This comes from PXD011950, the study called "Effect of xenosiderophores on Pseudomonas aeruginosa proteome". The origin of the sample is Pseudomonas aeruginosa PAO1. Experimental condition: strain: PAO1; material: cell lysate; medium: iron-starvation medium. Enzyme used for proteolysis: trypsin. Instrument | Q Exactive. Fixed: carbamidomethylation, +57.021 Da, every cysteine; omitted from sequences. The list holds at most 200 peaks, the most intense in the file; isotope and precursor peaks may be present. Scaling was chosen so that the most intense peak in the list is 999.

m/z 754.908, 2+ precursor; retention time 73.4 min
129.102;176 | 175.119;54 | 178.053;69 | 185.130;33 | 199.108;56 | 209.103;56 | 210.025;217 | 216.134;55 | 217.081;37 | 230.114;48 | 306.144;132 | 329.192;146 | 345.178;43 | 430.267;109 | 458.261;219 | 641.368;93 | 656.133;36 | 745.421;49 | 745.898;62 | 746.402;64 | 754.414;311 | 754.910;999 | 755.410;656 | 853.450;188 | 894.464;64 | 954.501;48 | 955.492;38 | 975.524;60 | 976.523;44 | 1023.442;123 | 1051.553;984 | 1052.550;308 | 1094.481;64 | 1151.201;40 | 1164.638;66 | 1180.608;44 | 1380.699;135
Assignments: precursor^2 = 754.91, y10 = 1051.55, precursor^2+i = 755.41, y10+i = 1052.55, b4 = 458.26, y8 = 853.45, y3 = 329.19, y13 = 1380.70, a4 = 430.27, y6 = 641.37, y11 = 1164.64, precursor-NH3^2 = 746.40, precursor-H2O^2 = 745.90, b2-NH3 = 199.11, b2 = 216.13, y1 = 175.12, y9 = 954.50, b11 = 1180.61, b3 = 345.18, internal SE = 217.08, internal AL = 185.13
Peptide call: KSELPTPDQALPGR
P(correct): 99%
Formula: C65H109N19O22
Matched intensity: 74%
Bonds covered: 9 of 13
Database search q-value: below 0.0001
From protein: Peptide methionine sulfoxide reductase MsrA (msrA, Q9HUF1)
Protein's organism: Pseudomonas aeruginosa
Observed mass: 1507.801 Da